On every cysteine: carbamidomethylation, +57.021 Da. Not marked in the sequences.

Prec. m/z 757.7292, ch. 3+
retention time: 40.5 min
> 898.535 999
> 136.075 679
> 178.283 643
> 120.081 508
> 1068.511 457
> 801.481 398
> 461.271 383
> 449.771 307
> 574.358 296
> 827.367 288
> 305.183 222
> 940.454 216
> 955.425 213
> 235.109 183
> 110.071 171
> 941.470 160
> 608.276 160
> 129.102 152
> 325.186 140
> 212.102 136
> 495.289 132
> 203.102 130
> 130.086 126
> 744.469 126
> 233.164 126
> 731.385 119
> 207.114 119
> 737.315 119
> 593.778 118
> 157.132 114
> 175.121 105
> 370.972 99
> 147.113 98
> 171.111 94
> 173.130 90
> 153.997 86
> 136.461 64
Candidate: LFAEHNDLQYAAPGGLIGVGTK
Estimated confidence: good, 90%
Chemical formula: C103H159N27O31
Share of listed intensity explained: 74%
Measured neutral mass: 2270.166 Da
Peptide ends: one end was not made by the enzyme
Residues whose order the peaks leave open: L1-D7, Y10-A12, G15-L16, G18-V19, G20-T21
Peak labels:
110.07,imm. H
120.08,imm. F
129.10,y1-H2O
130.09,y1-NH3
136.08,imm. Y
147.11,y1
171.11,GL internal
207.11,YA-CO internal
212.10,PGG internal
233.16,a2
235.11,YA internal
305.18,y3
325.19,PGGL internal
449.77,y10^2+
461.27,y5
495.29,PGGLIG internal
574.36,y6
744.47,y8
801.48,y9
827.37,b7
898.54,y10
940.45,b8
1068.51,b9

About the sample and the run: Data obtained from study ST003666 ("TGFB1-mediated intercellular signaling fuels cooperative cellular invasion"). Sample: Homo sapiens. Cleaved with trypsin. Fragmentation: HCD; instrument: Thermo Orbitrap Fusion Lumos Tribrid.